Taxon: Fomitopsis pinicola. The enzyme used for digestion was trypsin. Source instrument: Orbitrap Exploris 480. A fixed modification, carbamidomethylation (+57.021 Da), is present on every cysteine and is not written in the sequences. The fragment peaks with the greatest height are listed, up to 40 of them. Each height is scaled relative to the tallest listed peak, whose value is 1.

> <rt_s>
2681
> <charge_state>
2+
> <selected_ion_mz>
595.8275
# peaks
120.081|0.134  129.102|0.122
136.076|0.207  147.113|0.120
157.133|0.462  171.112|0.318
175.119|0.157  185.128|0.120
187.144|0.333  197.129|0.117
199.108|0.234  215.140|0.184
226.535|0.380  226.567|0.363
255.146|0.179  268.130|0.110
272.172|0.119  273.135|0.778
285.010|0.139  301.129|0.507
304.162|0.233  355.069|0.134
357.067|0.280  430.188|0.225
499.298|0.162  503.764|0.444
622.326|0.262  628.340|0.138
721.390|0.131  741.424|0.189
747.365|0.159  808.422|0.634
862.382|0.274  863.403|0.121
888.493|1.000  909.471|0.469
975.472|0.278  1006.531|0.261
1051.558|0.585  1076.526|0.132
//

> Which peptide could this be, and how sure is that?
ALPTSVSASMVK (confidence 99%)

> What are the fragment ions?
147.113,y1
622.326,y6
721.390,y7
808.422,y8
909.471,y9
1006.531,y10
503.764,y10++
185.128,b2
129.102,y1-H2O
157.133,a2

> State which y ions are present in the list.
y1, y6, y7, y8, y9 and y10.

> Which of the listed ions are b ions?
b2.

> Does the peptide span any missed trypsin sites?
The peptide contains none.

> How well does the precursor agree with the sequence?
The m/z calculates to 595.8261, so the error is +2.3 ppm.